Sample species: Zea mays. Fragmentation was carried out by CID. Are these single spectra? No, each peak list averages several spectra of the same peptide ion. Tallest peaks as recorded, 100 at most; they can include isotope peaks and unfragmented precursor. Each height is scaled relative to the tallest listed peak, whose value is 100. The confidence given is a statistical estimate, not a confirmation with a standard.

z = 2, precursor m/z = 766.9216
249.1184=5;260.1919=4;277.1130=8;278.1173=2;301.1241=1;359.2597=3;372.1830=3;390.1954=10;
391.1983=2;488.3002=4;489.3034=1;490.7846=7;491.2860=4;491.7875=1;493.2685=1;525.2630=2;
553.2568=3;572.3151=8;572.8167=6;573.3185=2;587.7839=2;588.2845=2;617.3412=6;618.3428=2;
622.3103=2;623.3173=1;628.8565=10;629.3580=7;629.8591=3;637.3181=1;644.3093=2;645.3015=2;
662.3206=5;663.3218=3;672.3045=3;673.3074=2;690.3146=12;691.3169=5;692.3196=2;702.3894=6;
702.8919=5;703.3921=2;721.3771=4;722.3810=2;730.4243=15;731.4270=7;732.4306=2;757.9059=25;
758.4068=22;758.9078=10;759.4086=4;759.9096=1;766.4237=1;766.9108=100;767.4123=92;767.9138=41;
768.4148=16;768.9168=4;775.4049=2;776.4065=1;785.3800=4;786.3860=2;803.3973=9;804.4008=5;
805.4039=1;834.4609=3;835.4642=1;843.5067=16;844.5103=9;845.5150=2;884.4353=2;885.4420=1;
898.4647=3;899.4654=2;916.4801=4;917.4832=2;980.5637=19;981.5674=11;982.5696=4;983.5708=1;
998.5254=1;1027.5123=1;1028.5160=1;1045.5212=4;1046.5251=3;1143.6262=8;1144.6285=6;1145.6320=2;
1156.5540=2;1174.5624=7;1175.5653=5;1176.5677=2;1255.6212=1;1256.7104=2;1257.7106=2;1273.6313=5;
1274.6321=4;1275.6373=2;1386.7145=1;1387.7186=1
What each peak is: 260.1919 y2; 359.2597 y3; 488.3002 y4; 617.3412 y5; 730.4243 y6; 843.5067 y7; 980.5637 y8; 490.7846 y8^2; 1143.6262 y9; 572.3151 y9^2; 1256.7104 y10; 628.8565 y10^2; 702.3894 y11^2; 277.1130 b2; 390.1954 b3; 553.2568 b4; 690.3146 b5; 803.3973 b6; 916.4801 b7; 1045.5212 b8; 1174.5624 b9; 587.7839 b9^2; 1273.6313 b10; 637.3181 b10^2; 1386.7145 b11; 372.1830 b3-H2O; 672.3045 b5-H2O; 785.3800 b6-H2O; 898.4647 b7-H2O; 1027.5123 b8-H2O; 1156.5540 b9-H2O; 1255.6212 b10-H2O; 249.1184 a2; 525.2630 a4; 662.3206 a5; 775.4049 a6; 757.9059 p-H2O^2; 766.9108 p^2; 301.1241 YH internal; 493.2685 HILE internal; 278.1173 b2 M+1; 391.1983 b3 M+1; 489.3034 y4 M+1; 491.2860 y8^2 M+1; 491.7875 y8^2 M+2; 572.8167 y9^2 M+1; 573.3185 y9^2 M+2; 588.2845 b9^2 M+1; 618.3428 y5 M+1; 629.3580 y10^2 M+1; 629.8591 y10^2 M+2; 663.3218 a5 M+1; 673.3074 b5-H2O M+1; 691.3169 b5 M+1; 692.3196 b5 M+2; 702.8919 y11^2 M+1; 703.3921 y11^2 M+2; 731.4270 y6 M+1; 732.4306 y6 M+2; 758.4068 p-H2O^2 M+1; 758.9078 p-H2O^2 M+2; 759.4086 p-H2O^2 M+3; 767.4123 p^2 M+1; 767.9138 p^2 M+2; 768.4148 p^2 M+3; 776.4065 a6 M+1; 786.3860 b6-H2O M+1; 804.4008 b6 M+1; 805.4039 b6 M+2; 844.5103 y7 M+1; 845.5150 y7 M+2; 899.4654 b7-H2O M+1; 917.4832 b7 M+1; 981.5674 y8 M+1; 982.5696 y8 M+2; 983.5708 y8 M+3; 1028.5160 b8-H2O M+1; 1046.5251 b8 M+1; 1144.6285 y9 M+1; 1145.6320 y9 M+2; 1175.5653 b9 M+1; 1176.5677 b9 M+2; 1257.7106 y10 M+1; 1274.6321 b10 M+1; 1275.6373 b10 M+2; 1387.7186 b11 M+1
Proposed peptide: EFLYHILEEVIK (prob. 99%)
Monoisotopic mass: 1531.8286 Da; Share of listed intensity explained: 96%; Backbone bonds with an ion: 11 of 11; Order not shown by the fragments: none